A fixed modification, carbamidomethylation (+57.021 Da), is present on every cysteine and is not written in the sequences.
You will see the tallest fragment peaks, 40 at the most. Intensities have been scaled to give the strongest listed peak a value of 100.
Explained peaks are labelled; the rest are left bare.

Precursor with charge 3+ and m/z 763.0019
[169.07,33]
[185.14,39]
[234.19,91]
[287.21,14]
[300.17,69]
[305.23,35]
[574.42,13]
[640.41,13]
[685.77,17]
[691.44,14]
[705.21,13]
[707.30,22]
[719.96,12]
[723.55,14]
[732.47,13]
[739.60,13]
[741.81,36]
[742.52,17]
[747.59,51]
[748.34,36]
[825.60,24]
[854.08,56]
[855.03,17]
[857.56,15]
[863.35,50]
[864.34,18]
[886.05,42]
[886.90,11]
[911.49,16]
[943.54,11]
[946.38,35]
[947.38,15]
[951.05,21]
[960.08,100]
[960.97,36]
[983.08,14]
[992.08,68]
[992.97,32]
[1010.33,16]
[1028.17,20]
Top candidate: no reliable match
Neutral mass: 2285.984 Da

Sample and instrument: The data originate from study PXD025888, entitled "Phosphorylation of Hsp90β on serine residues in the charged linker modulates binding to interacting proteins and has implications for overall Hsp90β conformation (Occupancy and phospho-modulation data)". The biological material was derived from Homo sapiens. Note that the instrument was Orbitrap Fusion. Expect fragment mass errors of up to 0.5 m/z.